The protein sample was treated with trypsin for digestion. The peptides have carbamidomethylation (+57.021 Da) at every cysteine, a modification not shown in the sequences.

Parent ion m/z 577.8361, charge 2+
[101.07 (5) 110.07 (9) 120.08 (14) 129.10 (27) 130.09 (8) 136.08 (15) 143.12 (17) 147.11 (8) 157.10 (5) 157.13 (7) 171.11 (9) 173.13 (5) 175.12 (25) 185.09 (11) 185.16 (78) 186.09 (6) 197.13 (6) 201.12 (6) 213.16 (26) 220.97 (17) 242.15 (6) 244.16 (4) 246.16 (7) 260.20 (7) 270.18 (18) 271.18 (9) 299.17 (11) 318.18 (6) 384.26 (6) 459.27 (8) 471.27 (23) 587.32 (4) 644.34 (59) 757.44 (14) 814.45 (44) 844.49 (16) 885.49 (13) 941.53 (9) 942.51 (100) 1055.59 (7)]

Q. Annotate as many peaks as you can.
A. imm. Q (101.07); y1-18 (129.10); y1-17 (130.09); GL-28 internal (143.12); y1 (147.11); GV internal (157.10); GL internal (171.11); a2 (185.16); QG internal (186.09); b2 (213.16); y2 (244.16); LGV internal (270.18); QGL internal (299.17); y5 (587.32); y6 (644.34); y7 (757.44); b8 (814.45); y9 (942.51)

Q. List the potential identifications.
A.
#1 IVQGLGVM(+15.99)PPK - 99%